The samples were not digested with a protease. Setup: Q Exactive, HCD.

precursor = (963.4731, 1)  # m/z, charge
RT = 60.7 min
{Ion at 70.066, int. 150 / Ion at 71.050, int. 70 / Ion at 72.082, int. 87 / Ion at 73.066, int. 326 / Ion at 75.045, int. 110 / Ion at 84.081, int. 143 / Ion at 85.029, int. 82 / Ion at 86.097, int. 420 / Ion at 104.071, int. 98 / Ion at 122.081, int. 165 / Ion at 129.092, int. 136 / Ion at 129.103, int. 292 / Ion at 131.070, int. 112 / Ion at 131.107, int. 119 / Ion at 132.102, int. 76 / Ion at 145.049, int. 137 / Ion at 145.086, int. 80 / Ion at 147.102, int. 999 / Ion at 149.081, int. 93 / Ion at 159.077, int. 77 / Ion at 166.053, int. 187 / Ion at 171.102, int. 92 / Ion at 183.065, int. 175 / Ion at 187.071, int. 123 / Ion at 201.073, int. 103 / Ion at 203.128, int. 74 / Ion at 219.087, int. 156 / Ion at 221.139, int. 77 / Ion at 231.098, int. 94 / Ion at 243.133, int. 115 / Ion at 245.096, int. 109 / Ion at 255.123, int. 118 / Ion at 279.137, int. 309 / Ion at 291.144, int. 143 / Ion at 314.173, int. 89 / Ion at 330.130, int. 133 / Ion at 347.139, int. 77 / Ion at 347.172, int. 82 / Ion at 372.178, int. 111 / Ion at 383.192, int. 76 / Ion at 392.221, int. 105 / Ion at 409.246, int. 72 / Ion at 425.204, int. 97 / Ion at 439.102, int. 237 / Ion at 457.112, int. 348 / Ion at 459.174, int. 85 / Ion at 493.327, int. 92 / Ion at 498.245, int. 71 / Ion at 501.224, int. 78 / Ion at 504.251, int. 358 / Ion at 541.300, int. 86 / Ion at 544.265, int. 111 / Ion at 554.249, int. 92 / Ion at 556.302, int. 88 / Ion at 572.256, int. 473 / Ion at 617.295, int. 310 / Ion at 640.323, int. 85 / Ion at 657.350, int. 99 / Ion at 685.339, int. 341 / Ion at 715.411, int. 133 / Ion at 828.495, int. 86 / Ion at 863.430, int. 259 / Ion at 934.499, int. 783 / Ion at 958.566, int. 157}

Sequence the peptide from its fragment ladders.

The 1+ precursor ion, m/z 963.4731, has neutral mass 962.466 Da.

y series, read from the C-terminus, beginning at water plus a proton (19.018):
y1 166.053: +147.035 = M(+15.99)
y2 279.137: +113.084 = L/I
y3 392.221: +113.084 = L/I
What remains between the final y ion and the whole peptide (MH+)? 571.25 = a gap that this step does not resolve

b ions in order from the N-terminus, measured from a proton (1.007):
b2 243.133: +242.126 = a gap that fits E + L/I, or K + N (order open)
b3 372.178: +129.045 = E
b4 501.224: +129.046 = E
b5 572.256: +71.032 = A
b6 685.339: +113.083 = L/I
MH+ minus water minus the last b ion: 260.12 = a gap that fits L/I + M(+15.99), or P + Y (order open)

Putting the steps together: [242.126 Da]EEALLM(ox). This is not a full sequence. Leu and Ile weigh the same, so both are written L.

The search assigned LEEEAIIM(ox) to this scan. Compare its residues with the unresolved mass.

- LE: calculated 242.127, observed 242.126
The whole peptide comes to 962.463 Da, against 962.466 measured.

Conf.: 0.99
Identified fragments:
86.10  immonium L/I
166.05  y(1)
243.13  b(2)
279.14  y(2)
314.17  internal-EAI
330.13  internal-EEA
372.18  b(3)
392.22  y(3)
459.17  internal-EEEA
501.22  b(4)
544.27  a(5)
554.25  b(5)-H2O
572.26  b(5)
657.35  a(6)
685.34  b(6)